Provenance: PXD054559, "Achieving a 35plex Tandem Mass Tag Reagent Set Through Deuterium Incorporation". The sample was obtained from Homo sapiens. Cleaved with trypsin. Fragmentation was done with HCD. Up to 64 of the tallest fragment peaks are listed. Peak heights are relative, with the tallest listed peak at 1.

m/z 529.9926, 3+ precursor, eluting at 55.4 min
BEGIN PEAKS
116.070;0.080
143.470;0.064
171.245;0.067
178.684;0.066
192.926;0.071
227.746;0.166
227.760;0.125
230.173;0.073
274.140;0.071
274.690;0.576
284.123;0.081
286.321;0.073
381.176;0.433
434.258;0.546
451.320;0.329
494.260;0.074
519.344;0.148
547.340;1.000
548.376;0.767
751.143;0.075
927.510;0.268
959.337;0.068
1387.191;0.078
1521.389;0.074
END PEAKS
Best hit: [TMTpro]-EIPPADIPK[TMTpro]
Confidence: 0.99
Modified residues: a TMTpro tag on the N-terminus and a TMTpro tag on K9
Formula: C61[13C]14H124N12[15N]4O20
Bonds covered: 5 of 8
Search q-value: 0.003
Protein: NF-kappa-B-repressing factor (NKRF, O15226)
Precursor neutral mass: 1586.956 Da
Peak labels:
y2++: 274.690
internal-PAD: 284.123
internal-PPAD: 381.176
b1: 434.258
y1: 451.320
internal-PPADI: 494.260
a2: 519.344
b2: 547.340
y2: 548.376
b6: 927.510